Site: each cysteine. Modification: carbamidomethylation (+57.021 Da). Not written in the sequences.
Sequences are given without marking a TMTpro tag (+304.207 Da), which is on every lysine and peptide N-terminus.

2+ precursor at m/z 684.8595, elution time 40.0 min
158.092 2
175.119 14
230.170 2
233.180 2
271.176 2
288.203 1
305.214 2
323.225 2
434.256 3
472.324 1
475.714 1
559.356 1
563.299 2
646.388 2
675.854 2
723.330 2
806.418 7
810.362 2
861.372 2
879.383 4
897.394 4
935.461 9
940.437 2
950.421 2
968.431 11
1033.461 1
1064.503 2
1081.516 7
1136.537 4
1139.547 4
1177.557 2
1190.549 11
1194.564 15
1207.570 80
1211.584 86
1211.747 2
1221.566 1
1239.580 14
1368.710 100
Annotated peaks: 158.092 -> y_1-NH3, 175.119 -> y_1, 271.176 -> y_2-NH3, 288.203 -> y_2, 305.214 -> whole tag, 434.256 -> b_1, 472.324 -> y_4, 559.356 -> y_5, 563.299 -> b_2, 646.388 -> y_6, 675.854 -> prec-H2O++, 723.330 -> b_3, 806.418 -> y_7, 810.362 -> b_4, 879.383 -> b_5-H2O, 897.394 -> b_5, 935.461 -> y_8, 940.437 -> a_6, 950.421 -> b_6-H2O, 968.431 -> b_6, 1081.516 -> b_7, 1368.710 -> prec
First choice: EECSSALLR
Reliability: firm
Modifications: only the fixed ones
Chemical formula: C50[13C]7H98N14[15N]2O20S
Precursor mass error: +0.4 ppm
Matched intensity: 44%
Observed mass: 1367.704 Da
Stretches of unproven order: none

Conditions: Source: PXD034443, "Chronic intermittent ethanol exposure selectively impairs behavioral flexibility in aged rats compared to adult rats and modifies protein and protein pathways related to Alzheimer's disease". The sample material stems from Rattus norvegicus. The digestion used trypsin. What were the spectra measured on? Q Exactive HF.